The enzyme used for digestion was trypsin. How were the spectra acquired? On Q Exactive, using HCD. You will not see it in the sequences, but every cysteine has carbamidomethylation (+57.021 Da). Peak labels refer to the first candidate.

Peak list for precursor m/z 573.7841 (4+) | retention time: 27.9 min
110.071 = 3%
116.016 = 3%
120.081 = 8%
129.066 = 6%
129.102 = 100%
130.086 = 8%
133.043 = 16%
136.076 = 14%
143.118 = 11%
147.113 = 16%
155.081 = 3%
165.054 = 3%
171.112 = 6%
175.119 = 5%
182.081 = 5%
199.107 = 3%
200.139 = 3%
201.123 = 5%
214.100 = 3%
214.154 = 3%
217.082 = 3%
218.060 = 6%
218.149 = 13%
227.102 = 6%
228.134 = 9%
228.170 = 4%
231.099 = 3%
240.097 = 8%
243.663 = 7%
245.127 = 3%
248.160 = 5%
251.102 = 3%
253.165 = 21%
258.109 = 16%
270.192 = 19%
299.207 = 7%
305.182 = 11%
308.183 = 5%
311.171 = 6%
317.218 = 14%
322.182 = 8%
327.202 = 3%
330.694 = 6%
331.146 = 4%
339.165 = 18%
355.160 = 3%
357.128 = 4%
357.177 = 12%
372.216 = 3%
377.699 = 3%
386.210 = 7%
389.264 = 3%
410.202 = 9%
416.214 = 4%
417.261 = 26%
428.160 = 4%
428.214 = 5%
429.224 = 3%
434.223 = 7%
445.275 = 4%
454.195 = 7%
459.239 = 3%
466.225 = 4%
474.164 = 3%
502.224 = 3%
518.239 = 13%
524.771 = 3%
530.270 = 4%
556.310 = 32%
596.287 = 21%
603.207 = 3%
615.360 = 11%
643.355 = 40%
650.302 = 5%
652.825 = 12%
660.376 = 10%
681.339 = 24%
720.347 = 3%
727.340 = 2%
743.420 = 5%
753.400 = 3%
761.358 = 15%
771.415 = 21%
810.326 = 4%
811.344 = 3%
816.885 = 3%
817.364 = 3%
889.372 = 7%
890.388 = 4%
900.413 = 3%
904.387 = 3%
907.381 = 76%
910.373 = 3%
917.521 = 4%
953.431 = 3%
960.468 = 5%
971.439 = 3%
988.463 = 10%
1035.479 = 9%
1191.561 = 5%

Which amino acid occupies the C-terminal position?
Lysine, K.

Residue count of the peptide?
Length: 20 residues.

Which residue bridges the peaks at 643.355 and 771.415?
The distance between the peaks is 128.060, which fits the residue mass of glutamine (Q), 128.059.

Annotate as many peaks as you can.
- 120.081: F immonium
- 129.102: y1-H2O+
- 130.086: y1-NH3+
- 133.043: C(cam) immonium
- 143.118: internal-GI-CO
- 147.113: y1+
- 171.112: internal-GI
- 199.107: internal-PE-CO
- 217.082: internal-SE
- 218.060: internal-CG
- 227.102: internal-PE
- 228.134: internal-GIG
- 228.170: internal-VK
- 240.097: internal-EQ-H2O
- 245.127: internal-FP
- 248.160: y2+
- 253.165: b2-NH3+
- 258.109: internal-EQ
- 270.192: b2+
- 305.182: y3+
- 322.182: b5++
- 327.202: internal-GIGV
- 355.160: internal-PEQ
- 377.699: b6-NH3++
- 386.210: b6++
- 389.264: a3+
- 416.214: y4-H2O+
- 417.261: b3+
- 434.223: y4+
- 454.195: y8++
- 466.225: b7++
- 474.164: internal-PCSE
- 518.239: y9++
- 530.270: internal-RFPE
- 596.287: y11++
- 603.207: internal-PCSEE
- 615.360: a5+
- 643.355: b5+
- 650.302: y6+
- 652.825: y12++
- 681.339: y13++
- 743.420: a6+
- 753.400: b6-H2O+
- 761.358: y14++
- 771.415: b6+
- 810.326: y7+
- 889.372: y8-H2O+
- 907.381: y8+
- 960.468: a8+
- 971.439: b8-NH3+
- 988.463: b8+
- 1035.479: y9+
- 1191.561: y11+

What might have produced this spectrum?
IRFPEQCGIGVKPCSEEGTK (prob. 0.99)

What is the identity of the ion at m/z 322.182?
The peak at m/z 322.182 belongs to b5++, i.e. the first 5 residues (IRFPE), charge 2+.

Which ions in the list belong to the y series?
y1, y2, y3, y4, y6, y7, y8, y9, y11, y12, y13 and y14.